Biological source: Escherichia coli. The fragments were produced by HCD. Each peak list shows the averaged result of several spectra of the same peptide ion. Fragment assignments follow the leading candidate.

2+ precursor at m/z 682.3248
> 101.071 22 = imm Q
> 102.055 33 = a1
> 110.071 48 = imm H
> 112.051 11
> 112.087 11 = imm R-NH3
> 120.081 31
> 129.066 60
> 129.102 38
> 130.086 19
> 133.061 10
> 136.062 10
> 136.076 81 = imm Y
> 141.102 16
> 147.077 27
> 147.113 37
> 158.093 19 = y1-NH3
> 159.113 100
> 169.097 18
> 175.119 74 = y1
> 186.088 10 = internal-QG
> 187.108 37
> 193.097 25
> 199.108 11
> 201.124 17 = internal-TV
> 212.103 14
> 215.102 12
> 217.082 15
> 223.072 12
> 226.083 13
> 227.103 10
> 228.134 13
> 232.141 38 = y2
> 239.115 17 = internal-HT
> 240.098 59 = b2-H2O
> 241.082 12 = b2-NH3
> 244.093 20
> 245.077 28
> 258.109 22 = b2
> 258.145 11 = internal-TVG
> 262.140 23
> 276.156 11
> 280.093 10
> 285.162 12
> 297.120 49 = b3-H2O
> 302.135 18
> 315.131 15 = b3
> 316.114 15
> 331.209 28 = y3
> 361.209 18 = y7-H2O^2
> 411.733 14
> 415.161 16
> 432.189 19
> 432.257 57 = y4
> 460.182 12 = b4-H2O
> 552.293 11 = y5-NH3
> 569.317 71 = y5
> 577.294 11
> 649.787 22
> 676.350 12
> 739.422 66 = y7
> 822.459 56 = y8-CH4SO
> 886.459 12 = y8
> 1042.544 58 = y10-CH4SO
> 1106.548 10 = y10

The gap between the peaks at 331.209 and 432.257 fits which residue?
It works out to 101.048, which fits threonine (T) (residue mass 101.048).

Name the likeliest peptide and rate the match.
#1 EQGYM[+15.9949]GLHTVGR | 0.99

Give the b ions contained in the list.
b2 and b3.

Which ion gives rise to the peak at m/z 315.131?
The ion b3 gives the peak at m/z 315.131; it corresponds to the first 3 residues (EQG), charge 1+.

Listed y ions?
y1, y2, y3, y4, y5, y7, y8 and y10.

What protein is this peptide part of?
Peptidase B (pepB, P37095), residues 154 to 165.